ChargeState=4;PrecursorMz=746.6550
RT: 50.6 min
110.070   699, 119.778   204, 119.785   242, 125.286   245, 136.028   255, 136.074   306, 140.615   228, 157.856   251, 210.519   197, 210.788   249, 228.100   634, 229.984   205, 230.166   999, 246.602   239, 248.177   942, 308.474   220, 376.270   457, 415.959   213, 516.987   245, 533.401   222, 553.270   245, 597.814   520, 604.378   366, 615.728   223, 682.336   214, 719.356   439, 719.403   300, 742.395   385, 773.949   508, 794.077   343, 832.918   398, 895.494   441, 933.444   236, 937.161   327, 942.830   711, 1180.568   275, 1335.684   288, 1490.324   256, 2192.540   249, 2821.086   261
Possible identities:
- (+229.16)-AAHTAERLDQDINATK(+229.16)ADVEK(+229.16)	90%
Mods: a TMT 6/10/11-plex tag on the N-terminus, a TMT 6/10/11-plex tag on K16 and a TMT 6/10/11-plex tag on K21
Formula: C119[13C]12H218N33[15N]3O42
Precursor error: -14.5 ppm
Bond coverage: 6 of 20
Protein's organism: Mus musculus
Stretches of unproven order: A1-D9, Q10-D11, I12-N13, A14-A17, V19-E20
Matched peaks: 230.166 [intact tag]; 110.070 [imm H]; 597.814 [b9(2+)]; 773.949 [y10(2+)]; 376.270 [y1]; 895.494 [y12(2+)]; 719.356 [b11(2+)]; 832.918 [b13(2+)]; 742.395 [p-17(4+)]; 604.378 [y3]; 794.077 [b18(3+)]; 719.403 [y4]

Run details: Sample species: Mus musculus. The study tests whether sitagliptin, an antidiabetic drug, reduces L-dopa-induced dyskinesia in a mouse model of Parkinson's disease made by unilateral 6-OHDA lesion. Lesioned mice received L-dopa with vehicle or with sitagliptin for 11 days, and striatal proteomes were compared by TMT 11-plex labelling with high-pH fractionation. Experimental condition: run type: fraction series; material: striatum; mixed conditions: vehicle + L-dopa and sitagliptin + L-dopa; fraction: fraction 11. Proteins were digested with trypsin. Fragmentation: HCD; instrument: Orbitrap Exploris 240.